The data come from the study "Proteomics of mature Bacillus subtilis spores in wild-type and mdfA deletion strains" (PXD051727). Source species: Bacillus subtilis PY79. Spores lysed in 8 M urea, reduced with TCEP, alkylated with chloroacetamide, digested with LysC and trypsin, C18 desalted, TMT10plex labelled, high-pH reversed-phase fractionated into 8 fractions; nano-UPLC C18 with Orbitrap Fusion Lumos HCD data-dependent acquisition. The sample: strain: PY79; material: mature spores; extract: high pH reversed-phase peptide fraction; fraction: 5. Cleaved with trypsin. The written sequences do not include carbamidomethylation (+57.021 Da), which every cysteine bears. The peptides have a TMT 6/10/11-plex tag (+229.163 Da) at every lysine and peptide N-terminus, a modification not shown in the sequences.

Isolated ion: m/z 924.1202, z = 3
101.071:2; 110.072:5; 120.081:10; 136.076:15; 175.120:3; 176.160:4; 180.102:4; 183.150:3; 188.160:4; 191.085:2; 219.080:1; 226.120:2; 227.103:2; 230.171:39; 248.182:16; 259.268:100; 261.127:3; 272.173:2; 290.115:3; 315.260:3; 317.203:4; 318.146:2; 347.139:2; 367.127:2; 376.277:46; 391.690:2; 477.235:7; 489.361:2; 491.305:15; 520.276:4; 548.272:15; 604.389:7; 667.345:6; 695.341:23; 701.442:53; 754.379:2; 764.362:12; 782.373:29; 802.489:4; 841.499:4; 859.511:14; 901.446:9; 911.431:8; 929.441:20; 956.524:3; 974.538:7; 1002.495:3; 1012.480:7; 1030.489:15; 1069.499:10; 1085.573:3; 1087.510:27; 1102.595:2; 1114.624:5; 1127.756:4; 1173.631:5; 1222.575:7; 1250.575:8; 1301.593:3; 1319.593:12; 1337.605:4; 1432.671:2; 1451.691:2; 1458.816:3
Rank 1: SCAFSFTGYSLM[+15.9949]AQDGTPLDK
Conf.: 0.99
Other contenders: none in contention
PTMs: oxidation on M12; Chemical formula: C116[13C]8H190N26[15N]2O39S2; Monoisotopic mass: 2769.3395 Da; Matched intensity: 73%; Bond coverage: 19 of 20; Protein match: Putative teichuronic acid biosynthesis glycosyltransferase TuaG (tuaG, O32268); Position in protein: 115-135; Organism: Bacillus subtilis; Residues the ladder does not order: L11-M12
Peak annotations: 101.071 imm. Q, 120.081 imm. F, 136.076 imm. Y, 191.085 internal-M[+15.9949]A-CO, 219.080 internal-M[+15.9949]A, 230.171 tag ion, 261.127 internal-LM[+15.9949], 317.203 b1, 347.139 internal-M[+15.9949]AQ, 376.277 y1, 477.235 b2, 491.305 y2, 520.276 a3, 548.272 b3, 604.389 y3, 667.345 a4, 695.341 b4, 701.442 y4, 754.379 a5, 764.362 b5-H2O, 782.373 b5, 802.489 y5, 841.499 y6-H2O, 859.511 y6, 901.446 a6, 911.431 b6-H2O, 929.441 b6, 956.524 y7-H2O, 974.538 y7, 1002.495 a7, 1012.480 b7-H2O, 1030.489 b7, 1069.499 b8-H2O, 1085.573 y8-NH3, 1087.510 b8, 1102.595 y8, 1173.631 y9, 1222.575 a9, 1250.575 b9, 1319.593 b10-H2O, 1337.605 b10, 1432.671 b11-H2O